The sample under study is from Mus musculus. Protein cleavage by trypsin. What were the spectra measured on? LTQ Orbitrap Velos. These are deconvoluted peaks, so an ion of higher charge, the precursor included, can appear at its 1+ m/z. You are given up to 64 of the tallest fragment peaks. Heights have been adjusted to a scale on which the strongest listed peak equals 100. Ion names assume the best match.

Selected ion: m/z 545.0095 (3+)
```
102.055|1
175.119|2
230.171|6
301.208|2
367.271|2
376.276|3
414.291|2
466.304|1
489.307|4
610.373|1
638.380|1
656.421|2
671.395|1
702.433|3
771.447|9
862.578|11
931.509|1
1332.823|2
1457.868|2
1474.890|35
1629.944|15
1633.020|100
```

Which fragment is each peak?
  376.276 y1 +K[TMT6plex]
  367.271 y2++ +K[TMT6plex]
  862.578 y3 +E
  489.307 y4++ +N[Deamidated]
  610.373 y6++ +LE
  1332.823 y7 +L
  301.208 b1 +[TMT6plex]-A
  414.291 b2 +L
  656.421 b4 +LE
  771.447 b5 +N[Deamidated]
  1633.020 parent
  102.055 immonium E
  230.171 cleaved tag

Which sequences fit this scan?
[TMT6plex]-ALLEN[Deamidated]EK[TMT6plex]K[TMT6plex]
Confidence: 0.99

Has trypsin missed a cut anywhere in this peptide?
1 skipped, after K7.

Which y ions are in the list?
y1, y2, y3, y4, y6 and y7.

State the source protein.
Moesin (Msn, P26041), residues 321 to 328.